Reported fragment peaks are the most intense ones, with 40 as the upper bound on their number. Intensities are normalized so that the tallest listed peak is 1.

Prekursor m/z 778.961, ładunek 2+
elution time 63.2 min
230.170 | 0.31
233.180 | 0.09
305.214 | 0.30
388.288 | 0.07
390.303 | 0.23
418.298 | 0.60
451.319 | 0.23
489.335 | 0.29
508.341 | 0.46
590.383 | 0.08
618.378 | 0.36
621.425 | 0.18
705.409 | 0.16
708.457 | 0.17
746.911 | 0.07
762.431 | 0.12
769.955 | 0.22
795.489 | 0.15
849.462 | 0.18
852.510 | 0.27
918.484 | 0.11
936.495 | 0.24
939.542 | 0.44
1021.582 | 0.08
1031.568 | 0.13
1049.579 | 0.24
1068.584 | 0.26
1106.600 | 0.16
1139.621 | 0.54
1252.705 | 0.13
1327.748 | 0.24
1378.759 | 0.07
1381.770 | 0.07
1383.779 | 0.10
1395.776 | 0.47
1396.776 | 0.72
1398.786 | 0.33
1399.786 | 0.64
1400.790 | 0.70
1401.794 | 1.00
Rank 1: (tmtpro)-LAESGSSLGK(tmtpro) (confident, 99%)
Mods: a TMTpro tag on the N-terminus and a TMTpro tag on K10; Calculated monoisotopic mass: 1555.9067 Da; Intensity explained: 55%; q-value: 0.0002; From protein: FAD synthase (FLAD1, Q8NFF5); Protein's organism: Homo sapiens
What each peak is:
230.170 | 0.31 "?"
233.180 | 0.09 "?"
305.214 | 0.30 "cleaved tag"
388.288 | 0.07 "?"
390.303 | 0.23 "a1"
418.298 | 0.60 "b1"
451.319 | 0.23 "y1"
489.335 | 0.29 "b2"
508.341 | 0.46 "y2"
590.383 | 0.08 "a3"
618.378 | 0.36 "b3"
621.425 | 0.18 "y3"
705.409 | 0.16 "b4"
708.457 | 0.17 "y4"
746.911 | 0.07 "?"
762.431 | 0.12 "b5"
769.955 | 0.22 "precursor-H2O++"
795.489 | 0.15 "y5"
849.462 | 0.18 "b6"
852.510 | 0.27 "y6"
918.484 | 0.11 "b7-H2O"
936.495 | 0.24 "b7"
939.542 | 0.44 "y7"
1021.582 | 0.08 "a8"
1031.568 | 0.13 "b8-H2O"
1049.579 | 0.24 "b8"
1068.584 | 0.26 "y8"
1106.600 | 0.16 "b9"
1139.621 | 0.54 "y9"
1252.705 | 0.13 "?"
1327.748 | 0.24 "?"
1378.759 | 0.07 "?"
1381.770 | 0.07 "?"
1383.779 | 0.10 "?"
1395.776 | 0.47 "?"
1396.776 | 0.72 "?"
1398.786 | 0.33 "?"
1399.786 | 0.64 "?"
1400.790 | 0.70 "?"
1401.794 | 1.00 "?"

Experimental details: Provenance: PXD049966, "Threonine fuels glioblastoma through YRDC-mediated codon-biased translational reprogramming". In terms of species, the sample is from Homo sapiens. Conditions of this sample: strain: GSC456; material: glioblastoma stem cells; health: glioblastoma; fraction: 04. The protease used was trypsin. Instrument = Orbitrap Fusion Lumos; fragmentation = HCD.